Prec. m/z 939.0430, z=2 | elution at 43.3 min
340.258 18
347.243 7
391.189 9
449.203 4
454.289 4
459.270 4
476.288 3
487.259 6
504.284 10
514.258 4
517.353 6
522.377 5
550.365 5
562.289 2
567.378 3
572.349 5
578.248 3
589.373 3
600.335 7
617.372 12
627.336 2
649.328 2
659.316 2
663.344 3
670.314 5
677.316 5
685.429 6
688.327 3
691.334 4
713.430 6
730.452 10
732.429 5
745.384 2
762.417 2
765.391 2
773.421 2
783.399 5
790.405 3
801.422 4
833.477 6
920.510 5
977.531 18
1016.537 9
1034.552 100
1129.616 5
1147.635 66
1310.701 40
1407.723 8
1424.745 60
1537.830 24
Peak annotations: 340.26 [b3], 504.28 [int(LLNY)], 550.37 [b5-NH3], 713.43 [b6-NH3], 730.45 [b6], 732.43 [y7], 833.48 [y8], 920.51 [y9], 977.53 [y10], 1016.54 [y11-H2O], 1034.55 [y11], 1129.62 [y12-H2O], 1147.64 [y12], 1310.70 [y13], 1407.72 [y14-NH3], 1424.75 [y14], 1537.83 [y15]
Peptide matches:
#1 ILLLNYIGGSTNTGILSK, 99%
Modifications: none
Molecular formula: C85H145N21O26
Theoretical neutral mass: 1876.0670 Da
Backbone bonds with an ion: 9 of 17
Order not fixed by the main ion series: N12-K18

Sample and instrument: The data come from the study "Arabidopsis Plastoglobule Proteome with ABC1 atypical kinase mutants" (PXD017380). Taxonomy: Arabidopsis thaliana. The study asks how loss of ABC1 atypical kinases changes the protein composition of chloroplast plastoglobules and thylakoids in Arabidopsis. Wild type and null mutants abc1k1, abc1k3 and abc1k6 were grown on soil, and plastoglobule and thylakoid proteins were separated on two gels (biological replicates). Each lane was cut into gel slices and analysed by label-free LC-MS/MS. Sample details: strain: Col-0; time: 2.5 weeks growth; medium: soil, 16 hour photoperiod. The proteins were cleaved with trypsin. What were the spectra measured on? Q Exactive.